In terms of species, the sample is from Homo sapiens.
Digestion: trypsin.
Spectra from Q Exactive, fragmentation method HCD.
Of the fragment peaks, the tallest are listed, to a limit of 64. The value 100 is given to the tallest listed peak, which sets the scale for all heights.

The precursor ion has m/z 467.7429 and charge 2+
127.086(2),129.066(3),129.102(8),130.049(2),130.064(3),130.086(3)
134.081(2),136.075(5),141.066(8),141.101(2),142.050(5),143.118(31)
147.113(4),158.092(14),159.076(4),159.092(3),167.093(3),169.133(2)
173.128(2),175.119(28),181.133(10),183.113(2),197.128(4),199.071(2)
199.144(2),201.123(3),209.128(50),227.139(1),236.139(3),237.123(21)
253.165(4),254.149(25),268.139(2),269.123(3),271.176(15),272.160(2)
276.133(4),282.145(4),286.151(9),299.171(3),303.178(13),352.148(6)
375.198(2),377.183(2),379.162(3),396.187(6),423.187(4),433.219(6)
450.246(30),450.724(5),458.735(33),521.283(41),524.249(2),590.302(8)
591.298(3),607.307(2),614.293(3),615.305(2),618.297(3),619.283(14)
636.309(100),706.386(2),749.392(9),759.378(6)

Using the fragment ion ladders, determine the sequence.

The precursor ion (m/z 467.7429, charge 2+) has a neutral mass of 933.471 Da.

y ladder, read from the C-terminal end, beginning with water plus a proton (19.018):
y1 175.119: +156.101 = R
y2 303.178: +128.059 = Q
y3 450.246: +147.068 = F
y4 521.283: +71.037 = A
y5 636.309: +115.026 = D
y6 749.392: +113.083 = L/I
Remainder from the last y ion to MH+: 185.09 = Q with the terminal +57.02

The peptide (+57.02)-QLDAFQR is the match, with a theoretical mass of 933.467 Da. The masses do not tell L from I, so that choice is not read from the ladders.

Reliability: highly likely
Ion assignments: 636.309 (y5) | 521.283 (y4) | 458.735 (precursor-H2O++) | 450.246 (y3) | 175.119 (y1) | 271.176 (a2) | 158.092 (a1) | 619.283 (y5-NH3) | 303.178 (y2) | 749.392 (y6) | 286.151 (y2-NH3) | 396.187 (b3-H2O) | 433.219 (y3-NH3) | 276.133 (int(FQ)) | 282.145 (b2-NH3) | 614.293 (b5-H2O) | 299.171 (b2) | 618.297 (y5-H2O) | 375.198 (y6++)